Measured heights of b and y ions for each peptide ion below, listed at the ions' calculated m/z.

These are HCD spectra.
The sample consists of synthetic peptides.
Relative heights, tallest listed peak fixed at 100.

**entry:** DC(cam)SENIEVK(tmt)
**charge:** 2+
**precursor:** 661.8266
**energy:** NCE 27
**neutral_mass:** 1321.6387
Product m/z | relative abundance | assignment
276.06 | 21 | b2+
363.10 | 7 | b3+
376.28 | 50 | y1+
475.34 | 40 | y2+
492.14 | 5 | b4+
524.30 | 1 | y7++
604.39 | 100 | y3+
606.18 | 13 | b5+
717.47 | 24 | y4+
719.27 | 18 | b6+
831.51 | 24 | y5+
848.31 | 4 | b7+
947.38 | 1 | b8+
960.56 | 6 | y6+
1047.59 | 12 | y7+

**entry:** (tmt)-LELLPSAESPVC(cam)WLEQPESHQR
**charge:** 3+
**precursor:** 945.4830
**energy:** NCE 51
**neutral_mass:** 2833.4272
Product m/z | relative abundance | assignment
175.12 | 11 | y1+
303.18 | 5 | y2+
343.25 | 23 | b1+
440.24 | 3 | y3+
472.30 | 100 | b2+
527.27 | 8 | y4+
585.38 | 73 | b3+
656.31 | 2 | y5+
698.46 | 47 | b4+
753.36 | 7 | y6+
795.52 | 1 | b5+
881.42 | 1 | y7+
882.55 | 4 | b6+
953.59 | 2 | b7+
1010.47 | 2 | y8+
1082.63 | 1 | b8+
1123.55 | 1 | y9+
1169.66 | 1 | b9+

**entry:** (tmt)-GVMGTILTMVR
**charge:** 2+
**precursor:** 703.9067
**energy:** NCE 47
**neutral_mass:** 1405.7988
Product m/z | relative abundance | assignment
175.12 | 100 | y1+
274.19 | 12 | y2+
287.19 | 65 | b1+
386.26 | 45 | b2+
405.23 | 12 | y3+
506.28 | 10 | y4+
517.30 | 21 | b3+
574.32 | 30 | b4+
619.36 | 6 | y5+
675.37 | 97 | b5+
732.44 | 5 | y6+
788.45 | 53 | b6+
833.49 | 2 | y7+
890.51 | 10 | y8+
901.54 | 16 | b7+
1002.59 | 7 | b8+
1021.55 | 7 | y9+

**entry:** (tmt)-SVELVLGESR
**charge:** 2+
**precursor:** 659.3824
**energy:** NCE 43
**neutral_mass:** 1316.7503
Product m/z | relative abundance | assignment
175.12 | 47 | y1+
262.15 | 100 | y2+
317.20 | 45 | b1+
391.19 | 4 | y3+
416.27 | 22 | b2+
448.22 | 13 | y4+
545.31 | 90 | b3+
561.30 | 14 | y5+
658.40 | 89 | b4+
660.37 | 10 | y6+
757.47 | 51 | b5+
773.45 | 19 | y7+
870.55 | 9 | b6+
902.49 | 10 | y8+
927.57 | 7 | b7+
1001.56 | 8 | y9+
1056.61 | 3 | b8+

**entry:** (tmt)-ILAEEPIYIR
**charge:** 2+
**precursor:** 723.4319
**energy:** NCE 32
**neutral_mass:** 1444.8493
Product m/z | relative abundance | assignment
175.12 | 50 | y1+
288.20 | 6 | y2+
343.25 | 77 | b1+
451.27 | 6 | y3+
456.34 | 38 | b2+
527.38 | 24 | b3+
656.42 | 41 | b4+
661.40 | 86 | y5+
785.46 | 100 | b5+
790.45 | 30 | y6+
882.51 | 11 | b6+
919.49 | 19 | y7+
990.53 | 48 | y8+
995.60 | 43 | b7+
1103.61 | 99 | y9+
1158.66 | 23 | b8+
1271.74 | 14 | b9+

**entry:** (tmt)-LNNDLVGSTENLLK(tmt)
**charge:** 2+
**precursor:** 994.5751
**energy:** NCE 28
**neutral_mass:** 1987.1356
Product m/z | relative abundance | assignment
343.25 | 34 | b1+
376.28 | 88 | y1+
457.30 | 15 | b2+
489.36 | 32 | y2+
571.34 | 11 | b3+
602.44 | 11 | y3+
686.37 | 100 | b4+
716.49 | 24 | y4+
799.45 | 38 | b5+
845.53 | 8 | y5+
898.52 | 63 | b6+
946.58 | 9 | y6+
955.54 | 14 | b7+
1033.61 | 11 | y7+
1042.57 | 6 | b8+
1090.63 | 47 | y8+
1143.62 | 5 | b9+
1189.70 | 16 | y9+
1272.66 | 6 | b10+
1302.78 | 26 | y10+
1386.71 | 3 | b11+
1417.81 | 3 | y11+
1499.79 | 4 | b12+
1612.87 | 5 | b13+

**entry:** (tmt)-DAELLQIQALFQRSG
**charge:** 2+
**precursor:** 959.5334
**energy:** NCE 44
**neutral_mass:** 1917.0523
Product m/z | relative abundance | assignment
163.07 | 4 | y2+
319.17 | 8 | y3+
345.20 | 73 | b1+
416.23 | 35 | b2+
447.23 | 7 | y4+
545.28 | 100 | b3+
594.30 | 9 | y5+
658.36 | 83 | b4+
707.38 | 5 | y6+
771.45 | 44 | b5+
778.42 | 10 | y7+
899.50 | 45 | b6+
906.48 | 10 | y8+
1012.59 | 7 | b7+
1019.56 | 6 | y9+
1140.65 | 4 | b8+
1147.62 | 7 | y10+
1260.71 | 7 | y11+
1373.79 | 4 | y12+
1502.83 | 3 | y13+
1573.87 | 7 | y14+

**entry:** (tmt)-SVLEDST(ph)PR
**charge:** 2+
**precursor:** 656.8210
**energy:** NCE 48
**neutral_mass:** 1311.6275
Product m/z | relative abundance | assignment
175.12 | 72 | y1+
272.17 | 100 | y2+
317.20 | 48 | b1+
416.27 | 44 | b2+
529.35 | 23 | b3+
658.40 | 15 | b4+
773.42 | 21 | b5+
860.46 | 1 | b6+

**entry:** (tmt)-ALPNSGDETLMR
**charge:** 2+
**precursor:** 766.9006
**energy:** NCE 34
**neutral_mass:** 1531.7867
Product m/z | relative abundance | assignment
175.12 | 29 | y1+
301.21 | 100 | b1+
306.16 | 4 | y2+
414.29 | 91 | b2+
419.24 | 3 | y3+
511.34 | 1 | b3+
520.29 | 14 | y4+
560.26 | 4 | y10++
616.80 | 2 | y11++
625.39 | 6 | b4+
649.33 | 30 | y5+
712.42 | 3 | b5+
764.36 | 1 | y6+
769.44 | 2 | b6+
821.38 | 2 | y7+
884.47 | 13 | b7+
908.41 | 3 | y8+
1013.51 | 5 | b8+
1022.46 | 3 | y9+
1114.56 | 5 | b9+
1119.51 | 43 | y10+
1227.64 | 4 | b10+
1232.59 | 8 | y11+
1358.68 | 3 | b11+

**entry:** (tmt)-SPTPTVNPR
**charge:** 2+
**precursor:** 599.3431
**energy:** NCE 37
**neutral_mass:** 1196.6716
Product m/z | relative abundance | assignment
175.12 | 11 | y1+
272.17 | 24 | y2+
317.20 | 76 | b1+
342.20 | 4 | y6++
386.21 | 5 | y3+
485.28 | 5 | y4+
515.30 | 26 | b3+
586.33 | 2 | y5+
683.38 | 25 | y6+
713.40 | 25 | b5+
812.47 | 19 | b6+
881.48 | 100 | y8+
926.51 | 33 | b7+

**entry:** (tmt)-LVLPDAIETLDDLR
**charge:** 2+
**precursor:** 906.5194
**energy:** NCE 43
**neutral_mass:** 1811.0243
Product m/z | relative abundance | assignment
175.12 | 27 | y1+
288.20 | 100 | y2+
343.25 | 72 | b1+
403.23 | 19 | y3+
442.32 | 58 | b2+
518.26 | 1 | y4+
555.41 | 23 | b3+
631.34 | 2 | y5+
732.39 | 7 | y6+
767.49 | 13 | b5+
838.52 | 10 | b6+
861.43 | 2 | y7+
951.61 | 2 | b7+
1045.55 | 16 | y9+
1160.58 | 1 | y10+
1257.63 | 10 | y11+
1370.72 | 3 | y12+
1469.78 | 3 | y13+

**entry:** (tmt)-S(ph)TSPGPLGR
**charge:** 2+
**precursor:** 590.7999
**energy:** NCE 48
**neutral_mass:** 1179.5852
Product m/z | relative abundance | assignment
175.12 | 100 | y1+
232.14 | 19 | y2+
250.15 | 6 | y5++
345.22 | 6 | y3+
397.17 | 10 | b1+
442.28 | 19 | y4+
499.30 | 19 | y5+
585.25 | 6 | b3+
596.35 | 62 | y6+
683.38 | 14 | y7+
739.32 | 16 | b5+
784.43 | 12 | y8+

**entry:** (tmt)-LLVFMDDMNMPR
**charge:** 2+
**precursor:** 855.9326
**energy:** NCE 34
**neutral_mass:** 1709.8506
Product m/z | relative abundance | assignment
175.12 | 7 | y1+
272.17 | 20 | y2+
343.25 | 100 | b1+
403.21 | 4 | y3+
456.34 | 85 | b2+
517.26 | 4 | y4+
555.41 | 60 | b3+
648.30 | 75 | y5+
702.48 | 24 | b4+
763.32 | 53 | y6+
878.35 | 7 | y7+
948.54 | 27 | b6+
1009.39 | 14 | y8+
1063.57 | 42 | b7+
1156.46 | 33 | y9+
1194.61 | 7 | b8+
1255.53 | 21 | y10+
1308.65 | 11 | b9+
1368.61 | 26 | y11+
1439.69 | 4 | b10+

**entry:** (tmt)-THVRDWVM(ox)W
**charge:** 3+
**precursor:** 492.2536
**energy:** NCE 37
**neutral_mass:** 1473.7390
Product m/z | relative abundance | assignment
205.10 | 11 | y1+
234.64 | 2 | b2++
331.22 | 5 | b1+
352.13 | 5 | y2+
362.23 | 5 | b4++
419.74 | 100 | b5++
468.28 | 10 | b2+
512.78 | 69 | b6++
562.31 | 45 | b7++
567.35 | 4 | b3+
635.83 | 6 | b8++
838.47 | 4 | b5+
1024.55 | 8 | b6+
1123.62 | 2 | b7+